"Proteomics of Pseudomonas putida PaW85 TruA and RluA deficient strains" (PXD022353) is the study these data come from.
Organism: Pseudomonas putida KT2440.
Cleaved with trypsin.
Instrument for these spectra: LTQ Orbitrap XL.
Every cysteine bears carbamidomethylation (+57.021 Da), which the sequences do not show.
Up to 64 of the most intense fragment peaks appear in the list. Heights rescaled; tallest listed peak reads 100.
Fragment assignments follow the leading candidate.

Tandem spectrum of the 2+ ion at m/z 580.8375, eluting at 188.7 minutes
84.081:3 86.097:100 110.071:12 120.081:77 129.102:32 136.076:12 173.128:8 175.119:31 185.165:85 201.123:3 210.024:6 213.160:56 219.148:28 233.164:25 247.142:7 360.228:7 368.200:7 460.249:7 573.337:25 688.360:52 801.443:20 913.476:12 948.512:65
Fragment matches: imm L/I at 86.097, imm F at 120.081, y1 at 175.119, a2 at 185.165, b2 at 213.160, internal VF-CO at 219.148, internal VF at 247.142, b3 at 360.228, y4 at 460.249, y5 at 573.337, y6 at 688.360, y7 at 801.443, y8 at 948.512
Match: LVFIDIAVDR 99%
Mods: none
Theoretical neutral mass: 1159.6601 Da
Mass error: +0.3 ppm
Matched intensity: 82%
Backbone bonds with an ion: 6 of 9
Taxon: Pseudomonas putida
Precursor neutral mass: 1159.660 Da